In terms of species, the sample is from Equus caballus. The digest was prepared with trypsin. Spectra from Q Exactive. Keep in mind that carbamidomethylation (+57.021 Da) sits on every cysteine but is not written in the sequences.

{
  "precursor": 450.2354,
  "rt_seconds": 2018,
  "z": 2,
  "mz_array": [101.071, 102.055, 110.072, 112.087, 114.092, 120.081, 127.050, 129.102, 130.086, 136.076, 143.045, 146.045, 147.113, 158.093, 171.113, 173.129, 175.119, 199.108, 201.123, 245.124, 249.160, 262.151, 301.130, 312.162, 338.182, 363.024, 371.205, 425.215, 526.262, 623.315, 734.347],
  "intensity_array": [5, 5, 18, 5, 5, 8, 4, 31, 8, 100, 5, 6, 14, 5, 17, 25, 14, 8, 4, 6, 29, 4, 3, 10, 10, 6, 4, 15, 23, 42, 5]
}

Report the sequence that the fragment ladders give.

The precursor is at m/z 450.2354, its charge is 2+, and its neutral mass is 898.456 Da.

Start at 19.018 (water plus a proton) and follow the y series from the C-terminus:
y1 175.119: +156.101 = R
y2 262.151: +87.032 = S
y3 425.215: +163.064 = Y
y4 526.262: +101.047 = T
y5 623.315: +97.053 = P
Gap from the last y ion to MH+: 276.15 = possibly L/I + Y

That gives <gap 276.15>PTYSR; these steps do not settle the rest.

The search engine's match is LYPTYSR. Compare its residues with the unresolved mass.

276.15 = LY (calculated 276.147)
The whole peptide comes to 898.455 Da, against 898.456 measured.

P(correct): 0.99
Peak annotations:
136.076	imm(Y)
623.315	y5
249.160	a2
526.262	y4
171.113	internal-PT-28
425.215	y3
175.119	y1
312.162	y5^2
199.108	internal-PT
245.124	y2-17
112.087	imm(R-17)
158.093	y1-17
262.151	y2